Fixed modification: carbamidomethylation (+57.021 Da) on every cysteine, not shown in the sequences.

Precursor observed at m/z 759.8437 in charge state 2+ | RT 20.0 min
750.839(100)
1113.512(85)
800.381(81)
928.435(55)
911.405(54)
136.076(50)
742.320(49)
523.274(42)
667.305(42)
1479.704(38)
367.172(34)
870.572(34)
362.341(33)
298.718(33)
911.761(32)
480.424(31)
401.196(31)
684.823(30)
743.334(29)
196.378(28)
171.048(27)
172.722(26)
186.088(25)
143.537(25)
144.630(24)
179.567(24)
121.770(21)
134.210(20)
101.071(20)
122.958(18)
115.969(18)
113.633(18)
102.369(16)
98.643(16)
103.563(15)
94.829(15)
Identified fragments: 367.172 is y3 +PHN | 523.274 is y4 +R | 800.381 is y7 +GGY | 928.435 is y8 +Q | 1113.512 is y10 +GQ | 667.305 is y12²⁺ +GY | 186.088 is b2 +QG | 911.405 is y8-NH3 | 101.071 is a1 | 750.839 is prec-H2O²⁺ | 136.076 is Y immonium
First choice: QGGYGQQGGYRPHN (confidence 90%)
Modifications: none
Error: -2.1 ppm
Explained intensity: 48%
Bonds covered: 6 of 13
Measured neutral mass: 1517.673 Da
Termini: one end was not made by the enzyme

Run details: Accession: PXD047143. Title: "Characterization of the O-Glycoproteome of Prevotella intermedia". The sample was taken from Prevotella intermedia ATCC 25611 = DSM 20706. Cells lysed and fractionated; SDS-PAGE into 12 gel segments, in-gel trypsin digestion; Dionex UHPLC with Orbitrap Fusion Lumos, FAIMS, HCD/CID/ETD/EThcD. Conditions of this sample: strain: ATCC 25611. The protease here was trypsin. For these measurements the instrument was Orbitrap Fusion Lumos.